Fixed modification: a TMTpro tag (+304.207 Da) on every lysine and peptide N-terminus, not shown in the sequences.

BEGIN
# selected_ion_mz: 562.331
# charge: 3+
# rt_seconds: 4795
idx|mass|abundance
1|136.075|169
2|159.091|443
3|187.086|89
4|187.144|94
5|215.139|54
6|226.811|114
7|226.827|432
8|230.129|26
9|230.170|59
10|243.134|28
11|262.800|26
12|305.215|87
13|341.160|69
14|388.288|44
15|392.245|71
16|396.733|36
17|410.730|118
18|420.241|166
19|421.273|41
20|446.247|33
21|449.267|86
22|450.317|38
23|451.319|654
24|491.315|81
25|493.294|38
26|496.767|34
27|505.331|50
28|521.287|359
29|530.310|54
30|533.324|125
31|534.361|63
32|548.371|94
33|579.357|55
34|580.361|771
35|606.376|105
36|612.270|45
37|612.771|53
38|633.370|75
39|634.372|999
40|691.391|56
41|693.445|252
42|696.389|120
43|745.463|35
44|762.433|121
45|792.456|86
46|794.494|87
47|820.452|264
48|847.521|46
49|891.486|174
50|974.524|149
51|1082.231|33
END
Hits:
1. SELWATLEK	very high, 99%
Elemental formula: C65[13C]14H127N13[15N]4O22
Matched intensity: 64%
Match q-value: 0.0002
Organism: Bdellovibrio bacteriovorus
Measured neutral mass: 1683.971 Da
Residues the ladder does not order: none
Annotated peaks:
- W immonium, 159.091
- internal TL-CO, 187.144
- internal TL, 215.139
- internal EL, 243.134
- whole tag, 305.215
- b1, 392.245
- y1, 451.319
- a2, 493.294
- b2, 521.287
- y2, 580.361
- a3, 606.376
- b3, 634.372
- y3, 693.445
- a4, 792.456
- y4, 794.494
- b4, 820.452
- y5-H2O, 847.521
- b5, 891.486
- b6-H2O, 974.524

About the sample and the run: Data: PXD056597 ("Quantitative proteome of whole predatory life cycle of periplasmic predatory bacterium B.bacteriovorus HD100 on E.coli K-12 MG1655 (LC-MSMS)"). Origin (species): Bdellovibrio bacteriovorus HD100. Experimental condition: strain: HD100 and K-12 MG1655; material: cell pellet; genotype: wild type; medium: Ca/HEPES buffer. Cleaved with trypsin. Data acquired on Orbitrap Fusion Lumos.